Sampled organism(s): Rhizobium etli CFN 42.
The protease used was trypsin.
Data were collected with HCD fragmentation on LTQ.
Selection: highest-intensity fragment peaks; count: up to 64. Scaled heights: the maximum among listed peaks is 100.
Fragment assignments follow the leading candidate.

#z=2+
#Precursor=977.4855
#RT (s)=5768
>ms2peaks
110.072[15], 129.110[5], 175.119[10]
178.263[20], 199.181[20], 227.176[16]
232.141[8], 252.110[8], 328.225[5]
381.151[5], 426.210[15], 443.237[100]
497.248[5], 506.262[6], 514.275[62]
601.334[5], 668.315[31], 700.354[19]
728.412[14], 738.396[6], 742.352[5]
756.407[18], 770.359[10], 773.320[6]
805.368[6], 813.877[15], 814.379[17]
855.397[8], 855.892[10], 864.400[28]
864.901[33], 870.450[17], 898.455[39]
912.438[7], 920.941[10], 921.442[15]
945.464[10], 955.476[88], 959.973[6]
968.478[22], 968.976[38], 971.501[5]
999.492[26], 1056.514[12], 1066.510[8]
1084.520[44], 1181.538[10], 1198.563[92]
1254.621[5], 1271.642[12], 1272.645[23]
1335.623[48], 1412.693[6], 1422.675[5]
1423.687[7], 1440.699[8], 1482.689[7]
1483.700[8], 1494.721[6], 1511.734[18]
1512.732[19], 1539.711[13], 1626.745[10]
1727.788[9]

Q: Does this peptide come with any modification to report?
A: Negative.

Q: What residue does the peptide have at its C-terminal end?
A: Arginine (R).

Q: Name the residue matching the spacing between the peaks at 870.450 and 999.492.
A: A residue mass of 129.043, that of glutamate (E), matches the observed gap of 129.042.

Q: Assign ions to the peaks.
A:
ion	m/z
y1 +R	175.12
y2 +G	232.14
y4 +PN	443.24
y5 +A	514.28
y6 +W	700.35
y8 +PT	898.46
y9 +G	955.48
y10 +E	1084.52
y11 +N	1198.56
y12 +H	1335.62
y12^2+	668.32
y13 +F	1482.69
y14 +G	1539.71
y14^2+	770.36
y15 +S	1626.75
y15^2+	813.88
y16 +T	1727.79
y16^2+	864.40
y17^2+ +L	920.94
b2 +IL	227.18
b3 +T	328.23
b7	756.41
b8 +N	870.45
b9 +E	999.49
b10 +G	1056.51
b12 +PT	1254.62
b13 +W	1440.70
b14 +A	1511.73
y4-NH3	426.21
y5-NH3	497.25
y10-H2O	1066.51
y11-NH3	1181.54
y15-NH3^2+	805.37
y16-H2O^2+	855.40
y16-NH3^2+	855.89
y17-NH3^2+	912.44
b6-H2O	601.33
b7-H2O	738.40
b13-H2O	1422.68
a2	199.18
a7	728.41
a9	971.50
a13	1412.69
precursor-H2O^2+	968.48
precursor-NH3^2+	968.98
int. HN	252.11
int. HNE	381.15
immonium H	110.07
y15^2+ 13C	814.38
y16^2+ 13C	864.90
y17^2+ 13C	921.44
b13-H2O 13C	1423.69
y13 13C	1483.70
b14 13C	1512.73

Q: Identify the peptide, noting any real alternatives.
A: ILTSGFHNEGPTWAPNGR, probability 99%

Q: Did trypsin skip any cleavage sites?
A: No site was missed.

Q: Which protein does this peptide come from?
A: Tol-Pal system protein TolB (tolB, Q2K4L8), residues 374 to 391.

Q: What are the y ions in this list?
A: y1, y2, y4, y5, y6, y8, y9, y10, y11, y12, y13, y14, y15, y16 and y17.

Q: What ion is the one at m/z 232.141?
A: That peak, m/z 232.141, is y2: the last 2 residues (GR), charge 1+.